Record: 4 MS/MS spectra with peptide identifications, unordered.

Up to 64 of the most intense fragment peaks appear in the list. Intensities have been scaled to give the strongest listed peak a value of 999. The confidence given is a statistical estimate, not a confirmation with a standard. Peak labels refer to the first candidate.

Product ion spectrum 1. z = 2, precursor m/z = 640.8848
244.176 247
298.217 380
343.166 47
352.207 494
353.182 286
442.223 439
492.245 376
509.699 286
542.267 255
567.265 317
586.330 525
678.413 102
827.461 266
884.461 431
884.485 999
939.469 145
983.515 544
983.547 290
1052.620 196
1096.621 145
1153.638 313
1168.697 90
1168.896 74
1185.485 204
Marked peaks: b3 at 298.22, y5 at 586.33, b7-NH3 at 678.41, y7 at 827.46, y8 at 884.49, y9 at 983.55, y10 at 1096.62
Suggested sequence: LALVGQLQVDPK [0.90]
Modifications: none | Elemental formula: C58H101N15O17

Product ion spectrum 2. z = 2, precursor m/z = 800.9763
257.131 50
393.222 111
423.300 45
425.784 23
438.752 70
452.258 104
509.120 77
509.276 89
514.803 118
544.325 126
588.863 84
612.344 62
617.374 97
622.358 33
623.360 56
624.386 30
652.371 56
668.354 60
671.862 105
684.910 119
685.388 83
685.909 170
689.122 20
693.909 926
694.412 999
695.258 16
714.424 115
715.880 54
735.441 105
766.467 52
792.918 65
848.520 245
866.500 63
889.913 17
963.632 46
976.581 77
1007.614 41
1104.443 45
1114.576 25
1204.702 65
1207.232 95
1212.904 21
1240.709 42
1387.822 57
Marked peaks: y4 at 452.26, y5 at 509.28, y6 at 622.36, y13-NH3²⁺ at 685.39, y13²⁺ at 693.91, y13²⁺ 13C at 694.41, y7 at 735.44, y8 at 848.52, b8 at 866.50, y9 at 976.58
Suggested sequence: TIPGKQQLLIGAYAK [0.99]
Modifications: none | Elemental formula: C74H125N19O20

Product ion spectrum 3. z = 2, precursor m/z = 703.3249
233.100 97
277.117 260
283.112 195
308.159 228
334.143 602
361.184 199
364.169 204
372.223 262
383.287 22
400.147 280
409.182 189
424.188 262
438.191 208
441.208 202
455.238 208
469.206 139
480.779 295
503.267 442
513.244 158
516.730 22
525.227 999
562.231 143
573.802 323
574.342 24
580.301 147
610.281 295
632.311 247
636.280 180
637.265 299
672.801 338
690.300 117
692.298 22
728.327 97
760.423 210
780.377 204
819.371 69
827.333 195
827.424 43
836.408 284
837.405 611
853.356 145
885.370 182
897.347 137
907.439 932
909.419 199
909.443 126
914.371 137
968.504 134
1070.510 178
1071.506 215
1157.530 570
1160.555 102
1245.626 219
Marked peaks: a3 at 308.16, int. GFE at 334.14, y3 at 372.22, y4 at 503.27, y5 at 632.31, y7-NH3 at 819.37, y7 at 836.41, b8-H2O at 885.37, y8 at 907.44, y9 at 1070.51, y9 13C at 1071.51, y10 at 1157.53
Suggested sequence: TFSYAGFEMQPK [0.99]
Modifications: none | Elemental formula: C65H92N14O19S

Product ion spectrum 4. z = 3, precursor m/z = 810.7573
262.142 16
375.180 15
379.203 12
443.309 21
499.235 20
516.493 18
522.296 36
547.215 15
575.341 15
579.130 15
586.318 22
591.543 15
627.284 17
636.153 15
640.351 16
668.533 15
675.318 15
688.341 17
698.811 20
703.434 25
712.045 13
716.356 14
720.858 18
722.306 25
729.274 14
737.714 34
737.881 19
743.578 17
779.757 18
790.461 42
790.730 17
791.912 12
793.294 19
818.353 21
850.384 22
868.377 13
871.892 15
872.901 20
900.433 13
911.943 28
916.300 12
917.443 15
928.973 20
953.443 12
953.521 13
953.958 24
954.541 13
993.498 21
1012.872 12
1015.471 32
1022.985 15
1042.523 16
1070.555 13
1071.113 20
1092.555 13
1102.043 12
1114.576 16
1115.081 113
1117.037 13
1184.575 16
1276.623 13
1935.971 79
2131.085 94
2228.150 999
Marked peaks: y2 at 262.14, b4-H2O at 379.20, y5 at 575.34, y6 at 703.43, y7 at 790.46, y8 at 953.52, y20²⁺ at 1114.58, y19 at 2131.09, y20 at 2228.15
Suggested sequence: TTPPVLDSDGSFFLYSKLTVDK [0.90]
Modifications: none | Elemental formula: C112H172N24O36

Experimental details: The digest was prepared with trypsin. Instrument | Q Exactive.